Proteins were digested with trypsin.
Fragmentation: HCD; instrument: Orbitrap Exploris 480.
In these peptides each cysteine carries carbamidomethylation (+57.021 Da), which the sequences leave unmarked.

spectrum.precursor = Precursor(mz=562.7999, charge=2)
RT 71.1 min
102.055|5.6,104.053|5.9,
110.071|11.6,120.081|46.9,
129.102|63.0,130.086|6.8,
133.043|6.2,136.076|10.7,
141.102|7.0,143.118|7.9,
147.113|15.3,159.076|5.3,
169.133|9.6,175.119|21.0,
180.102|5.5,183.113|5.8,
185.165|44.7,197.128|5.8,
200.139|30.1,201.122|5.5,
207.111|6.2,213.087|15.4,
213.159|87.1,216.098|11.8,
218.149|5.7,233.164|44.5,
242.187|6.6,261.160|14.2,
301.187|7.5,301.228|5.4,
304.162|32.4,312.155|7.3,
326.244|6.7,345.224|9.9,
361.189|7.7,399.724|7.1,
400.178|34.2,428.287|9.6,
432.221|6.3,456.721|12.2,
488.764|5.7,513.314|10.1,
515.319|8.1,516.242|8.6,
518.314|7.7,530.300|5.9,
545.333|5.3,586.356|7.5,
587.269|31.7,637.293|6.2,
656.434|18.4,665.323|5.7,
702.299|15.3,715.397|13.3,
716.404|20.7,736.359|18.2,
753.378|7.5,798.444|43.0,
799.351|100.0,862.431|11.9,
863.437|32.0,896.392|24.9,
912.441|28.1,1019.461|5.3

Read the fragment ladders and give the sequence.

Precursor: m/z 562.7999; charge: 2+; neutral mass: 1123.585 Da.

In the y series, reading runs from the C-terminus and begins at water plus a proton (19.018):
y1 175.119: +156.101 = R
y2 304.162: +129.043 = E
y4 516.242: +212.080 = a mass that would fit D + P
y5 587.269: +71.027 = A
y6 702.299: +115.030 = D
y7 799.351: +97.052 = P
y8 912.441: +113.090 = L/I
Mass difference, last y ion to MH+: 212.15 = a mass that would fit L/I + V

b series, read from the N-terminus, starting from a proton (1.007):
b2 213.159: +212.152 = a mass that would fit L/I + V
b3 326.244: +113.085 = L/I

Combined: [212.152 Da]LPDA[212.080 Da]ER. These steps give only the mass of each gap. L is written for L/I.

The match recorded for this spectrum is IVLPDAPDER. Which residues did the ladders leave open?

The gap of 212.152 is IV, calculated 212.152.
The gap of 212.080 is PD, calculated 212.080.
Whole peptide: calculated 1123.587 Da, measured 1123.585.

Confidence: almost certain
Labelled peaks: y7+ (799.351), b2+ (213.159), a2+ (185.165), y7++ (400.178), y2+ (304.162), y5+ (587.269), y8+ (912.441), y1+ (175.119), y6+ (702.299), y8++ (456.721), y4+ (516.242), b3+ (326.244), imm E (102.055)
Probably co-isolated: FLM(ox)EASPLAK/2 at m/z 561.80, with y1+ (147.113), y2+ (218.149), b2+ (261.160), y4+ (428.287), y5+ (515.319), y6+ (586.356), y7+ (715.397), y8+ (862.431)